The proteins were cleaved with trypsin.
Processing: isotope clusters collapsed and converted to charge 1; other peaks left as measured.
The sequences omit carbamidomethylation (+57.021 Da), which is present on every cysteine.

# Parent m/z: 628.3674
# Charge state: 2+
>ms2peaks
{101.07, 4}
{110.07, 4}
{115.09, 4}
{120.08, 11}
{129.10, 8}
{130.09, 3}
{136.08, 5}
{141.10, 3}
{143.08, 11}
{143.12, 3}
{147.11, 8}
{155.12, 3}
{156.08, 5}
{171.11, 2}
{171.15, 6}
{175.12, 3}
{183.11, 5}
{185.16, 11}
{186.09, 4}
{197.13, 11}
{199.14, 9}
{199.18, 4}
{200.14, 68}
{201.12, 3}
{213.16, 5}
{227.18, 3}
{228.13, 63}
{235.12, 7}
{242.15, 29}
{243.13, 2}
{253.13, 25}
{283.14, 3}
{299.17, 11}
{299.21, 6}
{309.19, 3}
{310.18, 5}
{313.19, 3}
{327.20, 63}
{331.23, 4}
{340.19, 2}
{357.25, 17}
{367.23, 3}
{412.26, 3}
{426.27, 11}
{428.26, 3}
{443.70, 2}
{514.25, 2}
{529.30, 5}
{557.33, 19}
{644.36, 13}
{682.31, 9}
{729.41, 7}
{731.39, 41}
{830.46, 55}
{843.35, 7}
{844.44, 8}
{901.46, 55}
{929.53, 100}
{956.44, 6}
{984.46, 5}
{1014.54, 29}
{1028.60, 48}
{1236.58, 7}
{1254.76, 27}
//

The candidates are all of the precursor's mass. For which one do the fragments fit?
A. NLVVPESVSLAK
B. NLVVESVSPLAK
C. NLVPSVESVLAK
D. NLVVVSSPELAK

Best fit: D
Matching the b and y ions to the spectrum gives 8 for A, 8 for B, 6 for C and 11 for D.

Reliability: 99%
Fragment annotation: 929.53 is y9; 200.14 is a2; 327.20 is b3; 228.13 is b2; 830.46 is y8; 1028.60 is y10; 731.39 is y7; 557.33 is y5; 644.36 is y6; 426.27 is b4; 185.16 is LV-CO internal; 199.14 is VV internal; 129.10 is y1-H2O; 147.11 is y1; 299.21 is a3; 171.15 is VV-CO internal; 310.18 is b3-NH3; 213.16 is LV internal; 331.23 is y3; 130.09 is y1-NH3; 201.12 is y2-NH3; 309.19 is b3-H2O; 340.19 is PEL internal; 243.13 is EL internal